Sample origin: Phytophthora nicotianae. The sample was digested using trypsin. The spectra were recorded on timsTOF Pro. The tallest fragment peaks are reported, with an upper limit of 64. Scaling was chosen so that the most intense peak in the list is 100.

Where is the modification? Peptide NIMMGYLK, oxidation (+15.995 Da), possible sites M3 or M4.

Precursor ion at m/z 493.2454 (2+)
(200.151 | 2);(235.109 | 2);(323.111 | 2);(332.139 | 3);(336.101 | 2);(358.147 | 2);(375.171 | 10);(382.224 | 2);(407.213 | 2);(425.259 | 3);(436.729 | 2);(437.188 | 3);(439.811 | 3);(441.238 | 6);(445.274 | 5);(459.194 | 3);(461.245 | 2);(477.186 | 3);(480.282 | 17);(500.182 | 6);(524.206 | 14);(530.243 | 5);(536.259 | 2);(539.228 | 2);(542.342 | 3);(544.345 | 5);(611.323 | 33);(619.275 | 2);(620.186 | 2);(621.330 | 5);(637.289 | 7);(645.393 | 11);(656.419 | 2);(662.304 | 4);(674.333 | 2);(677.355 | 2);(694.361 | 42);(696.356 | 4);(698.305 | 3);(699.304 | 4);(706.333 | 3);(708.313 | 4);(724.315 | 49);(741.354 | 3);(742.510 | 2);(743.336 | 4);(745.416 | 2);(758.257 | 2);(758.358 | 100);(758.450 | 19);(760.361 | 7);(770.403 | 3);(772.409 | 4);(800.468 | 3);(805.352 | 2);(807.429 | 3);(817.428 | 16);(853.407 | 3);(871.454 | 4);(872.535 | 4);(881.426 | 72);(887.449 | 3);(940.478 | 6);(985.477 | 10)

M3 carries the modification: NIM(+15.99)MGYLK. Fits M3, not M4: b3 at 375.171 and y5 at 611.323.

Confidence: 95%
Fragment ions: 758.358 y6, 694.361 y6-CH4SO, 611.323 y5, 480.282 y4, 375.171 b3, 461.245 prec-CH4SO²⁺, 358.147 b3-NH3